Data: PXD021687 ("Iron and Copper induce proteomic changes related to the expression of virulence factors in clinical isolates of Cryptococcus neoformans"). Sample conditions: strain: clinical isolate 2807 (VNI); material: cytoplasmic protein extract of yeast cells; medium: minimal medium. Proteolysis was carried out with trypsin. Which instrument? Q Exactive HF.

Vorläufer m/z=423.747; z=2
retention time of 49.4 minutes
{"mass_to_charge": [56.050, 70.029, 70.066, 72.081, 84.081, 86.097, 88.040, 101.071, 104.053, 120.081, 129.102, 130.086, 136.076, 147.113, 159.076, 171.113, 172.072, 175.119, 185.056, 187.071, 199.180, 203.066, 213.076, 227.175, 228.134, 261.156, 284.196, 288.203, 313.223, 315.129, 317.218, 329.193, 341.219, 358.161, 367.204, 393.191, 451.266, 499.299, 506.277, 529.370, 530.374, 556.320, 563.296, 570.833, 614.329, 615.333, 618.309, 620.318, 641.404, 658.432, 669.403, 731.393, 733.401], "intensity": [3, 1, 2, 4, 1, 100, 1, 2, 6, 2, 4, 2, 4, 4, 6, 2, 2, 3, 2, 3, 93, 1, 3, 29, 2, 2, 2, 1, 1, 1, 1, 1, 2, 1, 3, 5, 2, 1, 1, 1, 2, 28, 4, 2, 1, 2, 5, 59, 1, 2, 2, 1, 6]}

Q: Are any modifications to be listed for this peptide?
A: Yes, namely oxidation on M7.

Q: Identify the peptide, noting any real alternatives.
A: LLGGLAM(ox)R (confidence 0.99)

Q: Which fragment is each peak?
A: 175.119 -> y1, 393.191 -> y3, 506.277 -> y4, 563.296 -> y5, 620.318 -> y6, 733.401 -> y7, 367.204 -> y7++, 227.175 -> b2, 284.196 -> b3, 341.219 -> b4, 329.193 -> y3-CH4SO, 499.299 -> y5-CH4SO, 556.320 -> y6-CH4SO, 669.403 -> y7-CH4SO, 199.180 -> a2, 313.223 -> a4, 171.113 -> int LG, 228.134 -> int LGG, 86.097 -> immonium L/I, 104.053 -> immonium M

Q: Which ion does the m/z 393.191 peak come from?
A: m/z 393.191 = y3; the last 3 residues (AMR), charge 1+.

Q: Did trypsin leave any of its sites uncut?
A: There are none.

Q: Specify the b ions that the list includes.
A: b2, b3 and b4.